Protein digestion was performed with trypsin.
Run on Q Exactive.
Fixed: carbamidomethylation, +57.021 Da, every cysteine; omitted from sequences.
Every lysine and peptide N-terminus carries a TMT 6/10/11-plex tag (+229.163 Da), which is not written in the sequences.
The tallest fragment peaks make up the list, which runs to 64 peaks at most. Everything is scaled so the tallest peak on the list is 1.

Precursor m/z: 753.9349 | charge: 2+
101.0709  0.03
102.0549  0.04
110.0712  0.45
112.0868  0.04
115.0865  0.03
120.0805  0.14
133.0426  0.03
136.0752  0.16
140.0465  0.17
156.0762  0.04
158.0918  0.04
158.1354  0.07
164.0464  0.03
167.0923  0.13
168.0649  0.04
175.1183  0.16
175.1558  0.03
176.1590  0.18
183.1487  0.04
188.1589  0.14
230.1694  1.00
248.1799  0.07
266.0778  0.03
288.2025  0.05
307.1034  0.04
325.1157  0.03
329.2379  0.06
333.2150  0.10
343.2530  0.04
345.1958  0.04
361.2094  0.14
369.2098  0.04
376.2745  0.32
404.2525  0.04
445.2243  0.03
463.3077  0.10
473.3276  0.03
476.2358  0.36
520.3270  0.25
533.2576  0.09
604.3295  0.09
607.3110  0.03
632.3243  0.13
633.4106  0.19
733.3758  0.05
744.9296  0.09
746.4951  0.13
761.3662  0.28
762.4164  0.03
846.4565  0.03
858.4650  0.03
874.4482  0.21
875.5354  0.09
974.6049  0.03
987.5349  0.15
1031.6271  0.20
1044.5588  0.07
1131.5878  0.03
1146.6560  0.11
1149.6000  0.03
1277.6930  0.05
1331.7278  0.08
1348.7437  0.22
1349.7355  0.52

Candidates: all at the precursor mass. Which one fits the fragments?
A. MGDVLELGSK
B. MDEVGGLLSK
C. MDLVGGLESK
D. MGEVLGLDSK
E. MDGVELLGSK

(E)
Number of matched b and y ions: 14 for A, 10 for B, 8 for C, 6 for D and 18 for E.

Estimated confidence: 99%
Fragment ions: 376.2745 [y1]; 463.3077 [y2]; 520.3270 [y3]; 633.4106 [y4]; 746.4951 [y5]; 875.5354 [y6]; 974.6049 [y7]; 1031.6271 [y8]; 1146.6560 [y9]; 361.2094 [b1]; 476.2358 [b2]; 533.2576 [b3]; 632.3243 [b4]; 761.3662 [b5]; 874.4482 [b6]; 987.5349 [b7]; 1044.5588 [b8]; 1131.5878 [b9]; 333.2150 [a1]; 604.3295 [a4]; 733.3758 [a5]; 846.4565 [a6]; 744.9296 [parent-H2O²⁺]; 102.0549 [imm(E)]; 230.1694 [cleaved tag]